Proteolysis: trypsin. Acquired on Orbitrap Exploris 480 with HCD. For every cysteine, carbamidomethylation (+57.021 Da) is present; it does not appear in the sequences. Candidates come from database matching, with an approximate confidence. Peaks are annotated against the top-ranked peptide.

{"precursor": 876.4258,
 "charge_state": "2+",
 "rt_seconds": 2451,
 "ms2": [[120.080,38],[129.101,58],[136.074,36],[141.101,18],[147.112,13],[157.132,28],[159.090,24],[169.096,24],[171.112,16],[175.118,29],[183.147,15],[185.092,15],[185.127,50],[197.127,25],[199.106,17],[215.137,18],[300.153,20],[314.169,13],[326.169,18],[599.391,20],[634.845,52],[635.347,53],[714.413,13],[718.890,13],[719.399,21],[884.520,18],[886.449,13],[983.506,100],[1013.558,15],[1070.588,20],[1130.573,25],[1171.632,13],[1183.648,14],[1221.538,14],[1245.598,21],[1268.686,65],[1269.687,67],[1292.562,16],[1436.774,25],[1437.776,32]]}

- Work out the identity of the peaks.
  175.118 y1 | 714.413 y6 | 886.449 y8 | 983.506 y9 | 1130.573 y10 | 1245.598 y11 | 215.137 b2 | 197.127 b2-H2O | 326.169 b3-H2O | 120.080 immonium F | 136.074 immonium Y

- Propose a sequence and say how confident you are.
  LTEYDFPGDDTPIIR
Probability: 99%

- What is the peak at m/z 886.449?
  For m/z 886.449, the assignment is y8: the last 8 residues (GDDTPIIR), charge 1+.

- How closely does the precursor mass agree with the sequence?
  Calculated m/z 876.4280 implies an error of -2.5 ppm.